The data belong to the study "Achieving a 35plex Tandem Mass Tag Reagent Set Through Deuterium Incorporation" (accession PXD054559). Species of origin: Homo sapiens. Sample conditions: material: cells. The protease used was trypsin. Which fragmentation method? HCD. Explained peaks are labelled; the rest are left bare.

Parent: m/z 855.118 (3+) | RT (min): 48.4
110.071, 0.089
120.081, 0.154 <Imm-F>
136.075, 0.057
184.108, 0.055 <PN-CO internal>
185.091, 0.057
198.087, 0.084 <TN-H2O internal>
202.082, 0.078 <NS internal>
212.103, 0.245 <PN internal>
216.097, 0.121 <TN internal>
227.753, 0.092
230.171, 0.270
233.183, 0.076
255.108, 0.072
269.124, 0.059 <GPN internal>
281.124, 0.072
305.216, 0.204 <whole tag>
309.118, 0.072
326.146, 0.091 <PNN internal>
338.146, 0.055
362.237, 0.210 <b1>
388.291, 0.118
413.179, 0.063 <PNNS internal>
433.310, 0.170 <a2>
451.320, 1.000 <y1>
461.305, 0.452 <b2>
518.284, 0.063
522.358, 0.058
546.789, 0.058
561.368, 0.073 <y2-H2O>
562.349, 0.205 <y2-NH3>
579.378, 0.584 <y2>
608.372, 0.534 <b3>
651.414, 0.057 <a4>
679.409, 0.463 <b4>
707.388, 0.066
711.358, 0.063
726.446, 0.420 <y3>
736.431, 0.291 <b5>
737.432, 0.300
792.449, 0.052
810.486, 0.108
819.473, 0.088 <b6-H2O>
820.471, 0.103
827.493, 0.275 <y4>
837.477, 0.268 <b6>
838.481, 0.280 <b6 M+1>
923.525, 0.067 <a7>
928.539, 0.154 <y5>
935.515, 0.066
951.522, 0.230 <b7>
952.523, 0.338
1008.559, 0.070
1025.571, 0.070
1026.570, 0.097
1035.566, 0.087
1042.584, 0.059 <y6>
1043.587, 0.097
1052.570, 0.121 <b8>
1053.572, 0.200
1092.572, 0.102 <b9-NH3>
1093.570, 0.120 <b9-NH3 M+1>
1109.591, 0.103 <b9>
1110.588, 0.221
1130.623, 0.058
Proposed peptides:
- (+304.21)-GVFAGTNTGPNNSNTTFQK(+304.21) (99%)
Mods: a TMTpro tag on the N-terminus and a TMTpro tag on K19
Chemical formula: C99[13C]14H177N27[15N]4O36
Calculated monoisotopic mass: 2562.3324 Da
Intensity explained: 70%
Cleavages seen: 15 of 18
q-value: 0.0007
Taxon: Homo sapiens
Residues the ladder does not order: P10-S13